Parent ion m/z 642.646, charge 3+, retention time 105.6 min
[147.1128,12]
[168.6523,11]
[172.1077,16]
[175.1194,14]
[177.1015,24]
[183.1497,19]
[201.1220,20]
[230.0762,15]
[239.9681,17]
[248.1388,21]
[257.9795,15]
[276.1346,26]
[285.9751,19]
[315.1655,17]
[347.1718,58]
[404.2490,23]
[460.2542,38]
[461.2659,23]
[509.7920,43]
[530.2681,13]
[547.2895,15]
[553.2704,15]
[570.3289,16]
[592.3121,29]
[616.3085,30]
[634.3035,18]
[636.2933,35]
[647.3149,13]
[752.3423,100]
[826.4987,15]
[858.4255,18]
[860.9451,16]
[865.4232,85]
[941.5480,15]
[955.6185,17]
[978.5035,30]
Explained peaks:
y1 +K: 147.1128
y4 +GSI: 404.2490
y6 +GM: 592.3121
y7 +C(cam): 752.3423
y8 +I: 865.4232
y9 +I: 978.5035
b2 +(cam)-FA: 276.1346
b3 +A: 347.1718
b4 +L: 460.2542
b5 +S: 547.2895
b6-H2O: 616.3085
a1: 177.1015
a2: 248.1388
int. LS: 201.1220
Shortlist:
* (cam)-FAALSSPGC(cam)IIC(cam)GMGSIK (leaning)

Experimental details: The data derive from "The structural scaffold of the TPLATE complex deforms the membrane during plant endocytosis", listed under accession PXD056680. The sample was taken from Arabidopsis thaliana. The digest was prepared with trypsin.